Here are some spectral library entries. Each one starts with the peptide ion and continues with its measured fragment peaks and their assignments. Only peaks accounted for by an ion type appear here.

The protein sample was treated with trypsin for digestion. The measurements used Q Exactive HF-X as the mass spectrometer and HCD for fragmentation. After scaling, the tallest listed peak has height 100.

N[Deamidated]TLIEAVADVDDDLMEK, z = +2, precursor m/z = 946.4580
129.104;11.7% "y1-H2O"
147.115;7.6% "y1"
171.116;7.9% "internal-AV"
199.074;9.5% "b2-H2O"
199.183;17.8% "internal-LI-CO"
217.085;23.1% "b2"
227.179;16.2% "internal-LI"
243.137;11.8% "internal-IE"
258.148;9.8% "y2-H2O"
276.160;9.6% "y2"
312.159;87.1% "b3-H2O"
314.174;13.9% "internal-IEA"
330.170;100.0% "b3"
356.223;10.7% "internal-LIE"
407.201;27.1% "y3"
413.242;7.5% "internal-IEAV"
415.262;11.5% "a4"
425.244;11.0% "b4-H2O"
443.255;37.4% "b4"
520.282;18.2% "y4"
544.307;12.4% "a5"
554.290;12.6% "b5-H2O"
572.300;25.8% "b5"
625.325;18.2% "b6-H2O"
635.314;14.8% "y5"
643.342;47.4% "b6"
724.399;9.7% "b7-H2O"
742.409;17.1% "b7"
750.342;25.4% "y6"
813.451;8.4% "b8"
865.365;23.9% "y7"
964.436;18.0% "y8"
965.438;20.4% "y8 isotope"
1079.473;46.0% "y9"
1150.502;95.2% "y10"
1249.561;40.7% "y11"
1320.631;37.1% "y12"
1431.633;14.4% "y13-H2O"
1432.618;8.2% "y13-NH3"
1449.662;50.4% "y13"
Assignment confidence: 0.99

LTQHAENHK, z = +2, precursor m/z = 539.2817
101.073;55.4% "immonium Q"
110.073;74.6% "immonium H"
129.104;80.9% "y1-H2O"
130.088;35.4% "y1-NH3"
147.115;60.3% "y1"
187.147;56.1% "a2"
197.131;29.2% "b2-H2O"
215.142;30.0% "b2"
230.117;21.7% "internal-TQ"
266.129;7.7% "internal-QH"
266.163;15.1% "y2-H2O"
284.175;20.1% "y2"
325.191;38.1% "b3-H2O"
359.178;14.3% "y6-H2O 2+"
368.184;38.2% "y6 2+"
398.221;26.3% "y3"
423.209;53.1% "y7-H2O 2+"
423.705;74.1% "y7-NH3 2+"
432.215;27.4% "y7 2+"
457.716;7.2% "b8-NH3 2+"
466.225;15.5% "b8 2+"
473.732;36.0% "y8-H2O 2+"
480.262;20.7% "b4"
482.740;90.1% "y8 2+"
509.248;13.0% "y4-H2O"
527.262;35.5% "y4"
530.277;77.8% "p-H2O 2+"
530.773;89.1% "p-NH3 2+"
551.302;16.3% "b5"
580.288;14.2% "y5-H2O"
581.278;16.3% "y5-NH3"
598.303;80.1% "y5"
680.347;16.1% "b6"
717.342;21.9% "y6-H2O"
718.336;24.4% "y6-NH3"
735.361;100.0% "y6"
794.386;22.5% "b7"
845.416;8.6% "y7-H2O"
846.399;29.2% "y7-NH3"
863.425;23.5% "y7"
931.443;15.5% "b8"
964.463;12.4% "y8"
Assignment confidence: 0.99